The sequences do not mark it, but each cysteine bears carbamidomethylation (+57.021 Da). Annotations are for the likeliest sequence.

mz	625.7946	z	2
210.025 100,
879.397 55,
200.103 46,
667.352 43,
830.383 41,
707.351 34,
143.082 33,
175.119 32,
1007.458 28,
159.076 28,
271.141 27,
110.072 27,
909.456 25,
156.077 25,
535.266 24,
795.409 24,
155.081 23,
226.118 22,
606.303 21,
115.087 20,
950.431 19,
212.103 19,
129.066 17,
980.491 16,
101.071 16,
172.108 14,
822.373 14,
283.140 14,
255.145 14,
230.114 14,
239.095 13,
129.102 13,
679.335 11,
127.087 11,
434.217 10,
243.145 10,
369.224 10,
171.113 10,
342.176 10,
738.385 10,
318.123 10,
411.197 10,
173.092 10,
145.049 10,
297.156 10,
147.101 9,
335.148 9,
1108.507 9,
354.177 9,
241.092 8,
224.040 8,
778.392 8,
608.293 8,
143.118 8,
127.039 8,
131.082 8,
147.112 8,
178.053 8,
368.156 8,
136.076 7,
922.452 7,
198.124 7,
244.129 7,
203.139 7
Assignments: 115.087 a2, 143.082 b2, 175.119 y1, 212.103 int. ATG-H2O, 226.118 b3-H2O, 230.114 int. ATG, 244.129 b3, 283.140 b4-H2O, 318.123 y2-NH3, 335.148 y2, 354.177 y6++, 411.197 b6-H2O, 434.217 y3, 535.266 y4, 606.303 y5, 707.351 y6, 822.373 y7, 879.397 y8, 950.431 y9, 1007.458 y10, 1108.507 y11
Rank 1: AATGAGDTATVCR
Match confidence: almost certain
Mods: only the fixed ones
Molecular formula: C48H83N17O20S
Theoretical neutral mass: 1249.5721 Da
Intensity explained: 36%
Bonds covered: 11 of 12
Protein: MYND-type domain-containing protein (CHLRE_12g561350v5, A0A2K3D5G5)
Protein positions: 233-245
Order not shown by the fragments: none

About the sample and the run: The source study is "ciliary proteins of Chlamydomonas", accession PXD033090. The sample material stems from Chlamydomonas reinhardtii. Sample details: strain: 21gr (CC-1690, mt+); genotype: wild type; material: cilia. The peptides result from digestion with trypsin. Setup: Q Exactive HF, HCD.